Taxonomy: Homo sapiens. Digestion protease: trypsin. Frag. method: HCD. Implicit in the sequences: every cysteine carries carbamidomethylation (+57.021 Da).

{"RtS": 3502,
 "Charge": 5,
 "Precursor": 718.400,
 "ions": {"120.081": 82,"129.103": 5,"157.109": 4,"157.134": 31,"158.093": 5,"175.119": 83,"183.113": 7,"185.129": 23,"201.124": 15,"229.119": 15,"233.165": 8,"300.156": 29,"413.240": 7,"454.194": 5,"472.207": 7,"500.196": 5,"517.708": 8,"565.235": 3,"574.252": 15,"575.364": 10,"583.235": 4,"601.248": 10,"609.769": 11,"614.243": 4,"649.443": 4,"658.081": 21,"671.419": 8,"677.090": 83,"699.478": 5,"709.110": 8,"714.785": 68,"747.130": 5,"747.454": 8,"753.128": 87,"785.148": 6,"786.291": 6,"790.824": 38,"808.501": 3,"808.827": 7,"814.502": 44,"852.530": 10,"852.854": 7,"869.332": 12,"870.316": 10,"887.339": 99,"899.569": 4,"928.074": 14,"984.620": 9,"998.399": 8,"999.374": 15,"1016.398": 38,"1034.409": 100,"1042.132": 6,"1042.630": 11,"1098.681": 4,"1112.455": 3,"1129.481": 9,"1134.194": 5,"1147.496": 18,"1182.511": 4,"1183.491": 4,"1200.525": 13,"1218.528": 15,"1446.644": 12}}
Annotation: y1 +R (175.119); y5 (575.364); y11 2+ (649.443); y17 3+ (658.081); y18 3+ +G (677.090); y19 3+ +L (714.785); y20 3+ +D (753.128); y21 3+ +L (790.824); y22 3+ +A (814.502); b5 (472.207); b6 +E (601.248); b9 +NGD (887.339); b10 +F (1034.409); b11 +L (1147.496); b12 +A (1218.528); b14 +LD (1446.644); y1-H2O (157.109); y1-NH3 (158.093); b5-H2O (454.194); b6-H2O (583.235); b9-H2O (869.332); b9-NH3 (870.316); b10-H2O (1016.398); b11-H2O (1129.481); b12-H2O (1200.525); internal-LA-CO (157.134); internal-LA (185.129); internal-LD-CO (201.124); internal-LD (229.119); internal-ALD (300.156); internal-LALD (413.240); internal-PDGTE (500.196); internal-PDGTEN (614.243); Imm-F (120.081)
Interpretation: TPDGTENGDFLALDLGGTNFRVLLVKIRSGKKR - 0.85
Modifications: none
Elemental formula: C158H263N47O48
Cleavages seen: 13 of 32